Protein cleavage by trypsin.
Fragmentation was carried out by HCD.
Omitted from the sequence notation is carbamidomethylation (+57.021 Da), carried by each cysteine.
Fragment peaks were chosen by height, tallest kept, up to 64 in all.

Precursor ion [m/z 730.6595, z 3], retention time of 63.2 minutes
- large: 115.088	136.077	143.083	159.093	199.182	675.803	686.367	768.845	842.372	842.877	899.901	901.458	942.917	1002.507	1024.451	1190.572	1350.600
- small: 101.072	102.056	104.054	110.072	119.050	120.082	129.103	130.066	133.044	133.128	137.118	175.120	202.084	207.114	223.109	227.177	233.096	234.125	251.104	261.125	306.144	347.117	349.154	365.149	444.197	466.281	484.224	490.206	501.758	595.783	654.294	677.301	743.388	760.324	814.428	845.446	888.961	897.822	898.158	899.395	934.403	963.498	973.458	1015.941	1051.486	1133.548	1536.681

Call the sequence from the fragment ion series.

In neutral form, the 3+ precursor at m/z 730.6595 has a mass of 2188.957 Da.

The y series is read from the C-terminus and starts from water plus a proton (19.018):
y1 175.120: +156.102 = R
y3 466.281: +291.161 = a gap that could be K + Y
y5 686.367: +220.086 = a gap that could be G + Y
y6 814.428: +128.061 = Q
y7 901.458: +87.030 = S
y8 1002.507: +101.049 = T
y9 1133.548: +131.041 = M
y10 1190.572: +57.024 = G
y11 1350.600: +160.028 = C(+57.02)
y12 1536.681: +186.081 = W
What is left from the last y ion to MH+: 653.28 = a gap that this step does not resolve

The b series is read from the N-terminus and starts from a proton (1.007):
b2 143.083: +142.076 = tentatively A + A
b3 306.144: +163.061 = Y
b ion 654.294: +348.150 = a gap that this step does not resolve

Sequence with mass gaps: [142.076]Y[348.150]WCGMTSQ[220.086][291.161]R.

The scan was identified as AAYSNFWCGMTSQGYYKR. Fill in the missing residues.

AA weighs 142.074, for the gap of 142.076.
SNF weighs 348.143, for the gap of 348.150.
GY weighs 220.085, for the gap of 220.086.
YK weighs 291.158, for the gap of 291.161.
Total: 2188.946 Da calculated, 2188.957 Da from the precursor.

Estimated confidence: firm, 99%
Peak assignments: Imm-Q (101.072), Imm-M (104.054), a2 (115.088), Imm-F (120.082), Imm-C(cam) (133.044), Imm-Y (136.077), b2 (143.083), Imm-W (159.093), y1 (175.120), internal SN (202.084), internal YS-CO (223.109), internal MT (233.096), internal YS (251.104), b3 (306.144), internal WC (347.117), internal SNF (349.154), internal YSN (365.149), y3 (466.281), y8^2 (501.758), y10^2 (595.783), b6 (654.294), y11^2 (675.803), y5 (686.367), y12-NH3^2 (760.324), y12^2 (768.845), y6 (814.428), y13^2 (842.372), y13^2 isotope (842.877), y14^2 (899.395), y14^2 isotope (899.901), y7 (901.458), y15-NH3^2 (934.403), y15^2 (942.917), y8 (1002.507), y16-NH3^2 (1015.941), y16^2 (1024.451), y9 (1133.548), y10 (1190.572), y11 (1350.600), y12 (1536.681)